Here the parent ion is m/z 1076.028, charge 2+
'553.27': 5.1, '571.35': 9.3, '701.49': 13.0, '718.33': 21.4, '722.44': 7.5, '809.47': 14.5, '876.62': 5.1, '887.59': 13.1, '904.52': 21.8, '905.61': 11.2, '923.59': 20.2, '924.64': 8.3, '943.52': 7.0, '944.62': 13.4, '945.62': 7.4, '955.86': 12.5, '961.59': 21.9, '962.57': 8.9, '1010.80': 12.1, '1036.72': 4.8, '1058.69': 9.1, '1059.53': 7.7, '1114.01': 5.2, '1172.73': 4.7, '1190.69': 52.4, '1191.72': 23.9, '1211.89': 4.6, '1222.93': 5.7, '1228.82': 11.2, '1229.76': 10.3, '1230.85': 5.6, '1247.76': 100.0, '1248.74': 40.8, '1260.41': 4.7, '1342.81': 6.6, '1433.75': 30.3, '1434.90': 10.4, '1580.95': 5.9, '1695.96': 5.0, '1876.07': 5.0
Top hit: (+57.02)-ALLTDFWGPGLNSGPYEEK
Match probability: 60%
Neutral mass: 2150.041 Da
Fragment assignments:
553.27: b5-18
571.35: b5
701.49: b6-17
718.33: b6
722.44: y6
809.47: y7
876.62: a7
904.52: b7
905.61: b7+i
923.59: y8
924.64: y8+i
943.52: b8-18
955.86: y17^2
961.59: b8
962.57: b8+i
1036.72: y9
1058.69: b9
1059.53: b9+i
1172.73: y11-18
1190.69: y11
1191.72: y11+i
1228.82: b11
1229.76: b11+i
1247.76: y12
1248.74: y12+i
1342.81: b12
1433.75: y13
1434.90: y13+i
1580.95: y14
1695.96: y15
1876.07: b17

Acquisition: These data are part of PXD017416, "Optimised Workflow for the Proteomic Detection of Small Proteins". The biological source of the sample is Bacillus subtilis subsp. subtilis str. 168. The peptides result from digestion with trypsin. Ions fragmented via CID. Fragment tolerance: 0.5 m/z.